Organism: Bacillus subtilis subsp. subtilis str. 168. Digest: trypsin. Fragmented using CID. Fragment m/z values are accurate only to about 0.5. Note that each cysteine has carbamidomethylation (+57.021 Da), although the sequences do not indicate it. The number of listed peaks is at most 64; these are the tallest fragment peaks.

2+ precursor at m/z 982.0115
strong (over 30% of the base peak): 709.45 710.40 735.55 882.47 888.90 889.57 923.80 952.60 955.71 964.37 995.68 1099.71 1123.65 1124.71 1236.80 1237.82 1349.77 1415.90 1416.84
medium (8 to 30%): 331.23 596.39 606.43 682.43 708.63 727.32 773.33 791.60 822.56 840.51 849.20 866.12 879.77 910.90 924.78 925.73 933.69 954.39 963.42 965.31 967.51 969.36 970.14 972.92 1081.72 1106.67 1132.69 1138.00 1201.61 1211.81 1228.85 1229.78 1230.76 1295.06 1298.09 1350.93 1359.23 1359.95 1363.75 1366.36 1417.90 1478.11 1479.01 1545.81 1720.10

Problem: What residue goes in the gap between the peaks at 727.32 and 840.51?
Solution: Delta = 113.19; match: leucine or isoleucine (L/I) (residue mass 113.08).

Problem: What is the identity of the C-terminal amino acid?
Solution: Residue: lysine (K).

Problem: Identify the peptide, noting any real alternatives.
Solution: SVNGQQIIQLFEQFSPK, probability 90%

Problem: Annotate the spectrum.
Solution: y10 = 1236.80, y9 = 1123.65, y7 = 882.47, y10+i = 1237.82, y9+i = 1124.71, y11 = 1349.77, y6 = 735.55, b7-H2O = 709.45, y8 = 995.68, y15(2+) = 888.90, y11+i = 1350.93, y12 = 1478.11, b11-NH3 = 1211.81, b10 = 1081.72, b7 = 727.32, b6-H2O = 596.39, y12+i = 1479.01, y3 = 331.23, b15 = 1720.10, b8-H2O = 822.56, y5 = 606.43, b11 = 1228.85, b8 = 840.51, y9-NH3 = 1106.67

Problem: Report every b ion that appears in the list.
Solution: b7, b8, b10, b11 and b15.